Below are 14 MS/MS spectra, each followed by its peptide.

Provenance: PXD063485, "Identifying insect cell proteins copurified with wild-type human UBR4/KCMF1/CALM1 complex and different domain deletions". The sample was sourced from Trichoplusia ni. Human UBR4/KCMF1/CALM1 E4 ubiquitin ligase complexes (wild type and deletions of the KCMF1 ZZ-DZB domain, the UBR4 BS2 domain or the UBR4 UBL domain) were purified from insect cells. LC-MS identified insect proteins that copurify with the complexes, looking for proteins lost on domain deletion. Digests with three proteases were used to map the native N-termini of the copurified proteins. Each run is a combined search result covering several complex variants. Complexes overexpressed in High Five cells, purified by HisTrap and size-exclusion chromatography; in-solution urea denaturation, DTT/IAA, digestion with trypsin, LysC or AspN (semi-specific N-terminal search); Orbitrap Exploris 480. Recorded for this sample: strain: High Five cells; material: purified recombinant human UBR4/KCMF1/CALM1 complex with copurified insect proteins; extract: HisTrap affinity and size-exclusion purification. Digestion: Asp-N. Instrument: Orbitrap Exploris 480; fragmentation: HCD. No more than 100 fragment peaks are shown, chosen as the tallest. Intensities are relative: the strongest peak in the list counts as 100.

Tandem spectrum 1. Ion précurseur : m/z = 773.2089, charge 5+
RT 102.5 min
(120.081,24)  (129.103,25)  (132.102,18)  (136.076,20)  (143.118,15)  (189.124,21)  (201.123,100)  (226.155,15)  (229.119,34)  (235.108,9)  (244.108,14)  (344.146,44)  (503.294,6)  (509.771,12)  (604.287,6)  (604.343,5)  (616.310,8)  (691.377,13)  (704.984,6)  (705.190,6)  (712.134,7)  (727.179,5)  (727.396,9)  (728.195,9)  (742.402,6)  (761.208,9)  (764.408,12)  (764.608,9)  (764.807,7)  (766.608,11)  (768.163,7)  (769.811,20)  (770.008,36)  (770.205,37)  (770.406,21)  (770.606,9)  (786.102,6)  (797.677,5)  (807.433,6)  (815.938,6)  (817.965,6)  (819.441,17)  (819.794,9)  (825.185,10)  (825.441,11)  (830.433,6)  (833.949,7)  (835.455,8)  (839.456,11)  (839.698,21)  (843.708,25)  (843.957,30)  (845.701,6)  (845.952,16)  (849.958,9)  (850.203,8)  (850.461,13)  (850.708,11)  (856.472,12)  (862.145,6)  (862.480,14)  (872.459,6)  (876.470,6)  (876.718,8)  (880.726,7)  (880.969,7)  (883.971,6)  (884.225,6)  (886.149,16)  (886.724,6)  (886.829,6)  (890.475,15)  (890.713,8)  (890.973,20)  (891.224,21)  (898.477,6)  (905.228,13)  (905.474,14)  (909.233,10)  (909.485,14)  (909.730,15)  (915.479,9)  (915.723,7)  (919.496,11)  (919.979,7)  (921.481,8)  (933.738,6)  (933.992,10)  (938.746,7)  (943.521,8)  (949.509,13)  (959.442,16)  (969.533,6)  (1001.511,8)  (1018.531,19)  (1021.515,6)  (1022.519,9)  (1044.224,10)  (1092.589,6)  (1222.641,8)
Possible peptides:
- DIDFPKQDFTAQEKEALQRILKQTPNNKVYNGL (probable, 90%)
Molecular formula: C172H273N47O54
Explained intensity: 40%
Fragment matches: y1 (132.102); y2 (189.124); y7 (807.433); y8 (921.481); y9 (1018.531); y9^2 (509.771); y16^2 (943.521); y22^3 (862.145); y24^3 (919.496); b2 (229.119); b3 (344.146); b8 (959.442); b10^2 (604.287); b22^3 (872.459); y9-17 (1001.511); a2 (201.123); prec-17^5 (769.811); internal-PKQDF (616.310); immonium F (120.081); immonium Y (136.076); prec-17^5 13C (770.008); prec-17^5 13C2 (770.205); prec-17^5 13C3 (770.406); y22^3 13C (862.480)

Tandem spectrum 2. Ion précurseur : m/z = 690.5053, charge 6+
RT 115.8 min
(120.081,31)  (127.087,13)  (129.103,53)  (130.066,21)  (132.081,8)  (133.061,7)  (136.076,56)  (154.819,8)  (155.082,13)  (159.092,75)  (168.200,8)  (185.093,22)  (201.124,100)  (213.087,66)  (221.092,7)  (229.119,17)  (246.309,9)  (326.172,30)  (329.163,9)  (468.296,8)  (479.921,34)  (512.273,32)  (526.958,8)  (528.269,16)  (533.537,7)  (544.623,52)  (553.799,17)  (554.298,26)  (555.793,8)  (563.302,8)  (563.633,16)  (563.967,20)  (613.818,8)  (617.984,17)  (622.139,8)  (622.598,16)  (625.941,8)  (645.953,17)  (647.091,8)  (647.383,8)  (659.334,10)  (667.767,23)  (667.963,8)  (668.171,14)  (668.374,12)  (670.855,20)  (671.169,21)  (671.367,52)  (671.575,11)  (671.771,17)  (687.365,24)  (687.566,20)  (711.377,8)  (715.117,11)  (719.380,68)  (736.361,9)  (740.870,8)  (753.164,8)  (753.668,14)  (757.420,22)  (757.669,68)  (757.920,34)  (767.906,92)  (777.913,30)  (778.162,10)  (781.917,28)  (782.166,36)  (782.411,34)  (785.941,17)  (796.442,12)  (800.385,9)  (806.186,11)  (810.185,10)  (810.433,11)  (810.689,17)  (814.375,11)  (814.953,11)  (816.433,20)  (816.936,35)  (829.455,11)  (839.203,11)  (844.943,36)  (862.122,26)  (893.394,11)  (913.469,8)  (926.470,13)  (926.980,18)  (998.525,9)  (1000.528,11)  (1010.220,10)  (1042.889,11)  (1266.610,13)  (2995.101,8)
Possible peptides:
- DIPTLRYYFNLGVDC(cam)MWAAYGPPPPHPPPRHYSPR (probable, 90%)
Molecular formula: C193H273N51O48S2
Explained intensity: 42%
Fragment matches: y5 (659.334); y9^2 (553.799); y11^2 (670.855); y12^2 (719.380); y12^3 (479.921); y13^2 (767.906); y13^3 (512.273); y14^2 (816.433); y14^3 (544.623); y15^2 (844.943); y15^3 (563.633); y16^2 (926.470); y16^3 (617.984); b2 (229.119); b3 (326.172); y10-17^2 (613.818); b10-17 (1266.610); a2 (201.124); internal-WAA (329.163); internal-PTLR (468.296); immonium F (120.081); immonium Y (136.076); immonium W (159.092); y15^3 13C (563.967); y14^2 13C (816.936)

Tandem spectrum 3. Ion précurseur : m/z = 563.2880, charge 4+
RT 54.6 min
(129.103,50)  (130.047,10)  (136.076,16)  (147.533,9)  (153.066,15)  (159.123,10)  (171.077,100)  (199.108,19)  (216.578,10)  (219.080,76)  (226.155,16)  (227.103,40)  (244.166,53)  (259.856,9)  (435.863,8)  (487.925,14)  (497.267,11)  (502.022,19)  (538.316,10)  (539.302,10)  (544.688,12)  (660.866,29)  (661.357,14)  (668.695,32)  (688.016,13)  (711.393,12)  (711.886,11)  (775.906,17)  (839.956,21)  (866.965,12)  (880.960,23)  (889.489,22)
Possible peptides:
- DMPEVKETPFVRQNTPHPK (probable, 90%)
Molecular formula: C99H156N28O30S
Explained intensity: 45%
Fragment matches: y2 (244.166); y11^2 (660.866); y12^2 (711.393); y13^2 (775.906); y14^2 (839.956); y15^2 (889.489); y17^3 (668.695); y1-18 (129.103); y2-18 (226.155); a2 (219.080)

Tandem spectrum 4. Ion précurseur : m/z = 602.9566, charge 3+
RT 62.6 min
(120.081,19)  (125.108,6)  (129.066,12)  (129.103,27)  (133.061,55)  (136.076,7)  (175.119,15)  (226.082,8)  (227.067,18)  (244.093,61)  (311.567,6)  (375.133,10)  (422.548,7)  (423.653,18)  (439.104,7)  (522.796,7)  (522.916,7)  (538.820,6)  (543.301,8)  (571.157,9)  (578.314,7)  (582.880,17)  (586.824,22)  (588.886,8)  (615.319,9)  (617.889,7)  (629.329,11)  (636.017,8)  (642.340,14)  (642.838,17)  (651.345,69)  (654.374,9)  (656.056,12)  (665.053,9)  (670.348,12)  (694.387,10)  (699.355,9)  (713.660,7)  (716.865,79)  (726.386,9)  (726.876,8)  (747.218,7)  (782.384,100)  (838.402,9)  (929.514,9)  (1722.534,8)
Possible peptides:
- DQMMEQEELIAGTRR (probable, 90%)
Molecular formula: C72H123N23O27S2
Explained intensity: 56%
Fragment matches: y1 (175.119); y9^2 (522.796); y10^2 (586.824); y11^2 (651.345); y12^2 (716.865); y13^2 (782.384); b2 (244.093); b3 (375.133); y5-17 (543.301); y10-17^2 (578.314); y11-18^2 (642.340); y11-17^2 (642.838); b2-18 (226.082); b2-17 (227.067); internal-AG (129.066)

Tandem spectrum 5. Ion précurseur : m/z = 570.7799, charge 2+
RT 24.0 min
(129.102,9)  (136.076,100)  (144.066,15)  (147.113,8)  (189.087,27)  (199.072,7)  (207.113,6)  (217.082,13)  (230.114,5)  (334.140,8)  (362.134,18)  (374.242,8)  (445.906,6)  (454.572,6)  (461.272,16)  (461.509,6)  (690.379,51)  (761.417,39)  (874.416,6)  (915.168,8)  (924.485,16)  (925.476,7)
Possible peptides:
- DTYATQSQVK (confident, 99%)
Molecular formula: C48H77N13O19
Explained intensity: 82%
Fragment matches: y1 (147.113); y3 (374.242); y4 (461.272); y6 (690.379); y7 (761.417); y8 (924.485); b2 (217.082); y1-18 (129.102); b2-18 (199.072); b3-18 (362.134); a2 (189.087); internal-TQ (230.114); immonium Y (136.076)

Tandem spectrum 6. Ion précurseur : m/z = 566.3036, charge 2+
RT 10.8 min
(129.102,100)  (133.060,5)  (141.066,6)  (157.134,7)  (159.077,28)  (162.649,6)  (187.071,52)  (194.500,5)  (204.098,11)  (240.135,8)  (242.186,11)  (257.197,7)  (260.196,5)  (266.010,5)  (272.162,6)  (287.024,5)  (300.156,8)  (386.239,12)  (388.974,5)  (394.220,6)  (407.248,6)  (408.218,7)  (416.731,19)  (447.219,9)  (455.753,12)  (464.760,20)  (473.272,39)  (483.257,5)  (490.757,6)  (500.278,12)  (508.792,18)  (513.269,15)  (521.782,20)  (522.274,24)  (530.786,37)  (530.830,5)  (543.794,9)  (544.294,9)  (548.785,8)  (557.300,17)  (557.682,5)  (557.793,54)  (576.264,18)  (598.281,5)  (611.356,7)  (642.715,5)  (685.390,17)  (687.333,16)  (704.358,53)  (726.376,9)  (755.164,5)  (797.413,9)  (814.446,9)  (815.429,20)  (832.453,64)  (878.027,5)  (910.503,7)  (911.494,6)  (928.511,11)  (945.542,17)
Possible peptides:
- DAIKKEKDNA (confident, 99%)
Molecular formula: C47H82N14O18
Explained intensity: 66%
Fragment matches: y2 (204.098); y4 (447.219); y5 (576.264); y6 (704.358); y7 (832.453); y7^2 (416.731); y8 (945.542); y8^2 (473.272); y9^2 (508.792); b2 (187.071); b3 (300.156); b6 (685.390); b7^2 (407.248); b8 (928.511); b8^2 (464.760); b9^2 (521.782); y6-17 (687.333); y7-18 (814.446); y7-17 (815.429); y7-17^2 (408.218); y9-17^2 (500.278); b8-18 (910.503); b8-17 (911.494); b8-18^2 (455.753); b9-17^2 (513.269); a2 (159.077); a3 (272.162); prec-18^2 (557.300); prec-17^2 (557.793); internal-IK (242.186); internal-KK (257.197); internal-KKE (386.239)

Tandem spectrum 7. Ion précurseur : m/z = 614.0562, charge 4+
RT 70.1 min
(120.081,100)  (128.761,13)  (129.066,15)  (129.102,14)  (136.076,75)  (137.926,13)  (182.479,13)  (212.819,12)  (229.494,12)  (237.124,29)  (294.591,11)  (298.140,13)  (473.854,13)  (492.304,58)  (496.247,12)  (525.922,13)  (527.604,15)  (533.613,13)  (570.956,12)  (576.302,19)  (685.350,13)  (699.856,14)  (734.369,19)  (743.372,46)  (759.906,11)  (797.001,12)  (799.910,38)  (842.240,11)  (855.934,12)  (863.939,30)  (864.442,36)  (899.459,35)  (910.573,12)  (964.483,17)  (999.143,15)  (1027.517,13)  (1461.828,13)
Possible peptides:
- DKAAQRKQDLEDSLQAQQYFA (probable, 90%)
Molecular formula: C105H165N31O37
Explained intensity: 62%
Fragment matches: y2 (237.124); b12^2 (699.856); b13^2 (743.372); b14^2 (799.910); b14^3 (533.613); b15^2 (863.939); b15^3 (576.302); b16^2 (899.459); b18^2 (1027.517); b18^3 (685.350); b3-17 (298.140); b5-18 (496.247); b13-18^2 (734.369); immonium F (120.081); immonium Y (136.076); b15^2 13C (864.442)

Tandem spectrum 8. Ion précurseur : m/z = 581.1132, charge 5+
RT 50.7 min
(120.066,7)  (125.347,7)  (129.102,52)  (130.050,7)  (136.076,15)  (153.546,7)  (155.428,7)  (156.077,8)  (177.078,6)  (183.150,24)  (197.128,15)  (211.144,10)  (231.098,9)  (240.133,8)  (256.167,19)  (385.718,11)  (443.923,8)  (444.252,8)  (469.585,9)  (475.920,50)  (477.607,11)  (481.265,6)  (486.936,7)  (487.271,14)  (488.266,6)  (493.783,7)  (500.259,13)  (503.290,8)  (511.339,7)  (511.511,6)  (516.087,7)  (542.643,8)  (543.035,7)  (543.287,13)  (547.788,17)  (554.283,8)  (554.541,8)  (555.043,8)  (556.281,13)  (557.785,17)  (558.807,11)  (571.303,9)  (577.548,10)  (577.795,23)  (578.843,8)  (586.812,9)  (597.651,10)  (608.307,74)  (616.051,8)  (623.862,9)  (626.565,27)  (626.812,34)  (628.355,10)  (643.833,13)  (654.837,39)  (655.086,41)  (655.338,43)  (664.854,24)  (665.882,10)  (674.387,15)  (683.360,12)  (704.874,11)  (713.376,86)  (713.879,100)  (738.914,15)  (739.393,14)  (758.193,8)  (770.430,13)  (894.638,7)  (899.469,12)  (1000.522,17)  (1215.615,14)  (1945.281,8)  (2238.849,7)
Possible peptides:
- DSKKFASKLIQTEPITNTEAAKHRST (confident, 99%)
Molecular formula: C125H209N37O42
Explained intensity: 42%
Fragment matches: y1 (120.066); y4 (500.259); y5 (628.355); y7 (770.430); y7^2 (385.718); y8 (899.469); y9 (1000.522); y10^2 (557.785); y11 (1215.615); y11^2 (608.307); y12^2 (664.854); y13^2 (713.376); y13^3 (475.920); b9^2 (503.290); b11^2 (623.862); b12^2 (674.387); b13^2 (738.914); y13-17^2 (704.874); b12-17^2 (665.882); y13^2 13C (713.879)

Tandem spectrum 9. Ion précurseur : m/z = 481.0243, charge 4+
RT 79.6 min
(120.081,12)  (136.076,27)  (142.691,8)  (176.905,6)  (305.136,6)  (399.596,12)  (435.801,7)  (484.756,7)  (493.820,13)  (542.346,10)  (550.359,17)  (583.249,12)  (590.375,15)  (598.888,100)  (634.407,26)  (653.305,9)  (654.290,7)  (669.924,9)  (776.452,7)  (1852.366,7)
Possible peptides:
- DPNQQAAPLMLRVRKAL (probable, 90%)
Molecular formula: C83H145N27O23S
Explained intensity: 67%
Fragment matches: y8^2 (493.820); y9^2 (550.359); y10^2 (598.888); y10^3 (399.596); y11^2 (634.407); y12^2 (669.924); b5 (583.249); b6 (654.290); y10-17^2 (590.375)

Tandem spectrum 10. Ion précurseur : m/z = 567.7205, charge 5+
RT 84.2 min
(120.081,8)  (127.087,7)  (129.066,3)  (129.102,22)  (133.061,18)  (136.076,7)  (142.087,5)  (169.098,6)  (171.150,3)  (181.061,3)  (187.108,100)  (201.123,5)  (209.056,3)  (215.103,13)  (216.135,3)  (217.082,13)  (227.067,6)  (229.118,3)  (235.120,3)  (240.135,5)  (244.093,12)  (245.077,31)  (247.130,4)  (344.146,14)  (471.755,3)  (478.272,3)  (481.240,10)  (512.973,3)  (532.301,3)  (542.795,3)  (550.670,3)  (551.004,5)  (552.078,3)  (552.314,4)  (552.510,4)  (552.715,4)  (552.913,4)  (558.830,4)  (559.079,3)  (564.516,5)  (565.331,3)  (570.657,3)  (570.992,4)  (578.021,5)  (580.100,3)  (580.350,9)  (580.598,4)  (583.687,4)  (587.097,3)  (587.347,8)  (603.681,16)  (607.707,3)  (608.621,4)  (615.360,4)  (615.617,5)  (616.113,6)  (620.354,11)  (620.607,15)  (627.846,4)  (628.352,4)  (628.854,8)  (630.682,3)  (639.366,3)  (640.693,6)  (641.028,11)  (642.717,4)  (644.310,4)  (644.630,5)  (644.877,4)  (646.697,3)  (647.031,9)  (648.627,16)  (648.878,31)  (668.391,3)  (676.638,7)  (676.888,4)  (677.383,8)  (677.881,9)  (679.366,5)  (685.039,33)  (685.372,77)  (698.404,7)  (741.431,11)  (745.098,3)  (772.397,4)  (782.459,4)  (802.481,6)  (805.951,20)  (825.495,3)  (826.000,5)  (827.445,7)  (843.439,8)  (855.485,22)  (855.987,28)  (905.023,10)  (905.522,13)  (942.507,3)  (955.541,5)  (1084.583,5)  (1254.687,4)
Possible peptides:
- DQISRYFISRAKIVSKVAKYPHID (probable, 90%)
Molecular formula: C130H208N36O35
Explained intensity: 9%
Fragment matches: y2 (247.130); y4 (481.240); y5 (644.310); y6 (772.397); y7 (843.439); y8 (942.507); y8^2 (471.755); y11^2 (628.854); b2 (244.093); y2-18 (229.118); y12-17^2 (676.888); b2-17 (227.067); immonium F (120.081); immonium Y (136.076)

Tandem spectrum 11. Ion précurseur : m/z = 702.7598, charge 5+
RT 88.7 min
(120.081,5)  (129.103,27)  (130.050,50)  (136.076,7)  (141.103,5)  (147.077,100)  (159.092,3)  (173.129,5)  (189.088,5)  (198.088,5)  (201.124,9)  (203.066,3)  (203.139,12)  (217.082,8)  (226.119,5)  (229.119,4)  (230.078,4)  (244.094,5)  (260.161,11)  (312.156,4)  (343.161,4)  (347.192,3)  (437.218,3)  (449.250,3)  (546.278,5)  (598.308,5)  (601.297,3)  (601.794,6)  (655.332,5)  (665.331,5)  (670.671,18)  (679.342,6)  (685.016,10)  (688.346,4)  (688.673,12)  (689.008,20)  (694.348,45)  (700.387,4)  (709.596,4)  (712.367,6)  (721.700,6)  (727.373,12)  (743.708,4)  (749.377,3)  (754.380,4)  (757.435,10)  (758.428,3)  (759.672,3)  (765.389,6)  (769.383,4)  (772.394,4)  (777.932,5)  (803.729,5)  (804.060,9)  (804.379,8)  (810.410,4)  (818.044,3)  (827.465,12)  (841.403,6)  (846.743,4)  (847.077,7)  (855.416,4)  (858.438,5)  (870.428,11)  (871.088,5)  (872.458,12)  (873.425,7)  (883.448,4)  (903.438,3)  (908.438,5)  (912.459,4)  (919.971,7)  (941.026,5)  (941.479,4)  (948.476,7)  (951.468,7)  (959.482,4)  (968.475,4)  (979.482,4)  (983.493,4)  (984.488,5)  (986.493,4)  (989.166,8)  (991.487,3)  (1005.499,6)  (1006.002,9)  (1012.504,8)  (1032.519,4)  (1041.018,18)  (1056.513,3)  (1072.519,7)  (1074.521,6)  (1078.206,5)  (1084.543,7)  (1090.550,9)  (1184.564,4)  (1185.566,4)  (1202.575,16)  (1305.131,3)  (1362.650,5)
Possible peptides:
- DAIHDKTSQAKEKASEVGNAVNDEANKLAQSLQ (probable, 90%)
Molecular formula: C145H241N45O56
Explained intensity: 50%
Fragment matches: y1 (147.077); y2 (260.161); y3 (347.192); y22^3 (772.394); b4 (437.218); b11^2 (598.308); b16^2 (870.428); b17^2 (919.971); b18^2 (948.476); b19^2 (1005.499); b19^3 (670.671); b20^2 (1041.018); b20^3 (694.348); b21^2 (1090.550); b21^3 (727.373); b22^3 (765.389); b23^3 (803.729); b24^3 (846.743); b25^2 (1305.131); b26^3 (908.438); b29^3 (1012.504); y1-17 (130.050); y18-18^2 (941.479); b20-17^2 (1032.519); internal-SL-28 (173.129); internal-TS (189.088); internal-SL (201.124); internal-SE (217.082); internal-EV (229.119); internal-ND (230.078); b23^3 13C (804.060); b24^3 13C (847.077); b19^2 13C (1006.002)

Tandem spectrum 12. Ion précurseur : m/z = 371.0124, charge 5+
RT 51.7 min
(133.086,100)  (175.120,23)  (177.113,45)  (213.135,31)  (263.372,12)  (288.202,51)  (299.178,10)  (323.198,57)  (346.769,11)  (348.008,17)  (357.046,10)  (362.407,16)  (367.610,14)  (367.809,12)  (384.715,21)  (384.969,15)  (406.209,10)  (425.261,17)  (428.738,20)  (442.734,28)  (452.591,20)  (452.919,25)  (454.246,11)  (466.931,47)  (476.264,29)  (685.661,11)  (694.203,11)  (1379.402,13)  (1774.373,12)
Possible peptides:
- DRIDRVETRITAHLR (probable, 90%)
Molecular formula: C77H135N29O24
Explained intensity: 41%
Fragment matches: y1 (175.120); y2 (288.202); y3 (425.261); y3^2 (213.135); y5^2 (299.178); y8^3 (323.198); y14^5 (348.008); b7^2 (442.734); b12^3 (476.264); prec-17^5 (367.610); prec-17^5 13C (367.809)

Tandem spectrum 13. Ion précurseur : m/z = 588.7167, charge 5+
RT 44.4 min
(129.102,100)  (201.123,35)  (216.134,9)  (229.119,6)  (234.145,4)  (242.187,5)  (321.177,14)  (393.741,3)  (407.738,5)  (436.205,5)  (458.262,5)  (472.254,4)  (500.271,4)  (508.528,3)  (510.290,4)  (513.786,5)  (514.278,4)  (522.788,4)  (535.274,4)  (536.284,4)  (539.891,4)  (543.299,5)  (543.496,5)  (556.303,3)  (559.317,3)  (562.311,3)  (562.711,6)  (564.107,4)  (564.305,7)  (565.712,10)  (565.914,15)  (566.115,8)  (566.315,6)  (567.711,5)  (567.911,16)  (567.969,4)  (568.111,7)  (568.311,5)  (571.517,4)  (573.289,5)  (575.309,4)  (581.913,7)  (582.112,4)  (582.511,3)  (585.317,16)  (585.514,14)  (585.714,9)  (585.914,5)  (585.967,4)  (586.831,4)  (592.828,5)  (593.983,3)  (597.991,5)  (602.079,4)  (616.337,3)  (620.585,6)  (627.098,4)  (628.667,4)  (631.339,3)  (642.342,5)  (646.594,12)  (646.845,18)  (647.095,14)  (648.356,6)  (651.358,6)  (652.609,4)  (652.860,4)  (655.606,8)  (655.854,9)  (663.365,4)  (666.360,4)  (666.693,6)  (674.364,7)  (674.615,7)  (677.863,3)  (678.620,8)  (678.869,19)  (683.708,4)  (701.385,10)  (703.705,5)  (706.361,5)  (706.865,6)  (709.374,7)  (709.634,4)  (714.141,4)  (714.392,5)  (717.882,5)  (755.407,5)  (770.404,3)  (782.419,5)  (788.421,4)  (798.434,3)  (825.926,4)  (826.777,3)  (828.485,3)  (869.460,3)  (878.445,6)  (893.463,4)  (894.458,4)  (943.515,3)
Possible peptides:
- DLKTDKIEIKSEKFDQKTEKVDSKS (confident, 99%)
Molecular formula: C127H215N33O46
Explained intensity: 37%
Fragment matches: y2 (234.145); y3 (321.177); y4 (436.205); y5 (535.274); y6 (663.365); y8 (893.463); y10^2 (575.309); y12^2 (706.361); y13^2 (770.404); y15^2 (878.445); y15^3 (585.967); y16^3 (628.667); y17^3 (666.360); y18^3 (709.374); y24^5 (565.712); b2 (229.119); b4 (458.262); b5 (573.289); b6 (701.385); b7^2 (407.738); b8 (943.515); b8^2 (472.254); b13^3 (510.290); b14^3 (559.317); y2-18 (216.134); y14-18^2 (825.926); a2 (201.123); prec-17^5 (585.317); y24^5 13C (565.914); y24^5 13C2 (566.115); y24^5 13C3 (566.315); prec-17^5 13C (585.514); prec-17^5 13C2 (585.714); prec-17^5 13C3 (585.914); y17^3 13C (666.693); y12^2 13C (706.865)

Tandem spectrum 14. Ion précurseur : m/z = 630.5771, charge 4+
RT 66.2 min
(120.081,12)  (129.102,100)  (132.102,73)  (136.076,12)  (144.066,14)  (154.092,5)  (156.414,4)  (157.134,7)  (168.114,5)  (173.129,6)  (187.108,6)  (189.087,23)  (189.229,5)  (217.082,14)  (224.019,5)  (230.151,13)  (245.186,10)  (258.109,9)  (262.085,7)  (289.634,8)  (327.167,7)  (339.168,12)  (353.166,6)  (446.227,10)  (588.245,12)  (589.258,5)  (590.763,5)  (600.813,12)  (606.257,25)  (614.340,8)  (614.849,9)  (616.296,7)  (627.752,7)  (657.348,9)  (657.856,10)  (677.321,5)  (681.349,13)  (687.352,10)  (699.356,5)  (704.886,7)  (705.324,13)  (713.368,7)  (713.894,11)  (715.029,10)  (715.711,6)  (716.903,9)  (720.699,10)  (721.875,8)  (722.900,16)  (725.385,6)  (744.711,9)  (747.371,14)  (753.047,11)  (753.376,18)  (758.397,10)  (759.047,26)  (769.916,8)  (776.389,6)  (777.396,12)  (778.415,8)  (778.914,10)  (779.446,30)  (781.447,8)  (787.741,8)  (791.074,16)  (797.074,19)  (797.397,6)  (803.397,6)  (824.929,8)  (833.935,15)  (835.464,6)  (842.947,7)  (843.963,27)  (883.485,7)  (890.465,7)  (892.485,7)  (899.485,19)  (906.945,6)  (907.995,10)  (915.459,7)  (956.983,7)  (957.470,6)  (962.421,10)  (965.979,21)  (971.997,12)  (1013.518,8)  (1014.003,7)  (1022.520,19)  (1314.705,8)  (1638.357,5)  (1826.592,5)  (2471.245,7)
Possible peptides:
- DTKTC(cam)VQEITAHRKKFDESIL (probable, 90%)
Molecular formula: C108H179N31O36S
Explained intensity: 33%
Fragment matches: y1 (132.102); y2 (245.186); y12^2 (722.900); y13^2 (779.446); y14^2 (843.963); y15^2 (907.995); b2 (217.082); b4 (446.227); b5 (606.257); b6 (705.324); b6^2 (353.166); b8 (962.421); b19^3 (759.047); y12-18^2 (713.894); y15-17^2 (899.485); b3-18 (327.167); b5-18 (588.245); b15-17^2 (890.465); a2 (189.087); immonium F (120.081)